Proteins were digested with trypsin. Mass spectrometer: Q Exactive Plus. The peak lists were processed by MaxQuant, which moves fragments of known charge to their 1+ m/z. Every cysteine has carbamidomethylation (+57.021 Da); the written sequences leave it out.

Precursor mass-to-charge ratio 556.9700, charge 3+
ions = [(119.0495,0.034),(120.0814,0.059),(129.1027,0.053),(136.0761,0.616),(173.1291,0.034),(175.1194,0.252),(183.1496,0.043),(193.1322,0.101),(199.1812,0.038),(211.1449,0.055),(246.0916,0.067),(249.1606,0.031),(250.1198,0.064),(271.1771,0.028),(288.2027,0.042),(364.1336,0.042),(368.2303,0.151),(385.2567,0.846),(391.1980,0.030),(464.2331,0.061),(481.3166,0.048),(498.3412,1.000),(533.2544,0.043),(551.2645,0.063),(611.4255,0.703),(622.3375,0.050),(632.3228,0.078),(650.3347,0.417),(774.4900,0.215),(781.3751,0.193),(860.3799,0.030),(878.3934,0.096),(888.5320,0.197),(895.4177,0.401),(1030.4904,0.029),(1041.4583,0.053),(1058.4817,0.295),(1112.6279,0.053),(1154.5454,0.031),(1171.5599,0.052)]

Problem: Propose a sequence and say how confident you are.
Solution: KGMFSVMNYLLPLR
Posterior probability: 99%

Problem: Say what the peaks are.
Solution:
175.1194  y1
288.2027  y2
385.2567  y3
193.1322  y3++
498.3412  y4
611.4255  y5
774.4900  y6
888.5320  y7
464.2331  b4
551.2645  b5
650.3347  b6
781.3751  b7
895.4177  b8
1058.4817  b9
1171.5599  b10
271.1771  y2-NH3
368.2303  y3-NH3
481.3166  y4-NH3
533.2544  b5-H2O
632.3228  b6-H2O
878.3934  b8-NH3
1041.4583  b9-NH3
1154.5454  b10-NH3
622.3375  a6
1030.4904  a9
183.1496  int(LP-CO)
211.1449  int(LP)
246.0916  int(MN)
391.1980  int(NYL)
120.0814  imm(F)
136.0761  imm(Y)